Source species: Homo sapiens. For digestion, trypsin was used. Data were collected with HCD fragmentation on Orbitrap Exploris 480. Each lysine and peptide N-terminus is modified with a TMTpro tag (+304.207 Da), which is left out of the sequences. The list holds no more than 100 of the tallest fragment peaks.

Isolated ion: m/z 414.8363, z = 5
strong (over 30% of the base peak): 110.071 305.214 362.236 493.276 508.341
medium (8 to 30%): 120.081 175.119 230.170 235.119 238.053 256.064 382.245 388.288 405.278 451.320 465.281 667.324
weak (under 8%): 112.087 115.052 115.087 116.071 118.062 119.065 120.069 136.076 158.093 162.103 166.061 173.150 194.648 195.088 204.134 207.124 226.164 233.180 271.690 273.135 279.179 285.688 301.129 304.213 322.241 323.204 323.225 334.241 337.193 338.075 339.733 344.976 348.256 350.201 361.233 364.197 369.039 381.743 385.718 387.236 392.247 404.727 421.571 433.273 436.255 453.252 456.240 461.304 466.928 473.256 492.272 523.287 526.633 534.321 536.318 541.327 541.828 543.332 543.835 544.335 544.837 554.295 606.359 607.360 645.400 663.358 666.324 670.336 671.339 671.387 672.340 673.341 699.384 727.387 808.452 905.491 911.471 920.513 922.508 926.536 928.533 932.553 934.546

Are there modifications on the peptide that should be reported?
No, there is none to report.

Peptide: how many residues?
The peptide is 10 residues long.

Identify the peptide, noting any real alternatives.
GMPHKCYHGK, probability 0.99

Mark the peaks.
imm(H) (110.07) | b1 (362.24) | b2 (493.28) | intact tag (305.21) | y2 (508.34) | y1 (451.32) | a2 (465.28) | int. PH (235.12) | int. PH-CO (207.12) | imm(Y) (136.08) | int. KCY (699.38) | b4++ (364.20) | y3++ (323.20) | y1++ (226.16) | b6+++ (421.57) | y3 (645.40) | b5+++ (387.24) | a1 (334.24) | int. KC (536.32) | y8+++ (526.63) | b4 (727.39) | y5 (911.47) | y5++ (456.24) | int. YH-CO (273.14) | int. YH (301.13) | int. HG (195.09)